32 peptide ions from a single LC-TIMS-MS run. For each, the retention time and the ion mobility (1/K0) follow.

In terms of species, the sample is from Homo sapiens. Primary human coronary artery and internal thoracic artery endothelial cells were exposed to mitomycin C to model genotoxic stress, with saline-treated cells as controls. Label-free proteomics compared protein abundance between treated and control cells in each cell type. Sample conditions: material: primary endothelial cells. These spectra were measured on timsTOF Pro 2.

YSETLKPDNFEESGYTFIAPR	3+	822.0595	41.9	1.044
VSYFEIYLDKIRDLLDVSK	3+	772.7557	62.4	0.974
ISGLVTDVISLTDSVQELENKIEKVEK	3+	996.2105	62.5	1.107
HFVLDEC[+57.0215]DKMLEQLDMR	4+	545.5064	45.5	0.842
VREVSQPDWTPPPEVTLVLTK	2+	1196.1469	51.4	1.294
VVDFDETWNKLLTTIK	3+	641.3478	59.1	0.864
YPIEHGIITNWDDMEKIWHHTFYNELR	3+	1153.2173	55.8	1.137
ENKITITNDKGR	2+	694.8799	7.6	0.978
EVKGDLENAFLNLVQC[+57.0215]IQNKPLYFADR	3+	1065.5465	61.7	1.081
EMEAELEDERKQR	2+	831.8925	9.6	1.075
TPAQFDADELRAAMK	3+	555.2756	31.4	0.823
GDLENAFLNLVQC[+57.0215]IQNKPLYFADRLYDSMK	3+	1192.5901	62.2	1.189
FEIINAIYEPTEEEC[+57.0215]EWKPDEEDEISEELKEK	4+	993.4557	52.3	1.120
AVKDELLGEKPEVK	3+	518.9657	17.6	0.883
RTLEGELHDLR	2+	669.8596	17.5	0.991
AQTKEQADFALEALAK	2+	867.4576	32.0	1.108
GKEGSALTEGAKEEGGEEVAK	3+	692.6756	9.6	0.921
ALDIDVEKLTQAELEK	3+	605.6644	46.2	0.883
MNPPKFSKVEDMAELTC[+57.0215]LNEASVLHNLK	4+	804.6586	50.4	1.053
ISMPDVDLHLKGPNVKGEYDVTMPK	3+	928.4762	42.1	1.053
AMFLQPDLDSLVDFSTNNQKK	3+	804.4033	56.9	1.037
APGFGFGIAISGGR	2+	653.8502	46.1	0.963
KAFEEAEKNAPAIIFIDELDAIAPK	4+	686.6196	61.0	0.983
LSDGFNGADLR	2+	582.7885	22.1	0.906
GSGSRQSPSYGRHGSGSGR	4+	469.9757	5.1	0.800
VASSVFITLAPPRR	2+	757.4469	37.0	1.083
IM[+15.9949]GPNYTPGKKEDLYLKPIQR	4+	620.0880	23.6	0.912
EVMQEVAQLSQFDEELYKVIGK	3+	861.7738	60.9	1.048
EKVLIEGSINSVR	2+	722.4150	22.7	1.012
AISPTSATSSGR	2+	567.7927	8.9	0.868
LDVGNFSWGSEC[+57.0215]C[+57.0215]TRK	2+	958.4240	32.9	1.136
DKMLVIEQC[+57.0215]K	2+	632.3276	17.8	0.931